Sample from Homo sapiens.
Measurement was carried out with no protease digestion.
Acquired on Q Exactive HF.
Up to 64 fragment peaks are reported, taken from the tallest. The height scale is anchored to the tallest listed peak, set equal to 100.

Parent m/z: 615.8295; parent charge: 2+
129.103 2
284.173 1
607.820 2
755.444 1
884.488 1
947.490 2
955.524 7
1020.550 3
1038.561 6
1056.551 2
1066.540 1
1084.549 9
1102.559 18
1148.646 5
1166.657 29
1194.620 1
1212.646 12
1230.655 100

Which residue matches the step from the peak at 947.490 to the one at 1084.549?
The separation is 137.059, consistent with histidine (H) at residue mass 137.059.

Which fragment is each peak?
parent (1230.655), y9 (1102.559), b9 (1084.549), y8 (955.524), y9-CH4SO (1038.561), b9-CH4SO (1020.550), y1-H2O (129.103), b8 (947.490), a9 (1056.551), y7 (884.488), y2 (284.173), b9-H2O (1066.540), y6 (755.444)

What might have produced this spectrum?
KM[+15.9949]AEEKLTHK (firm)

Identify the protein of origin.
Stathmin (STMN1, P16949), residues 95 to 104.

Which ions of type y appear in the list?
y2, y6, y7, y8 and y9.

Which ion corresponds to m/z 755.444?
Peak at m/z 755.444, assigned y6: the last 6 residues (EKLTHK), charge 1+.

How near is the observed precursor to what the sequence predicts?
By calculation the m/z is 615.8292, which means an error of +0.5 ppm.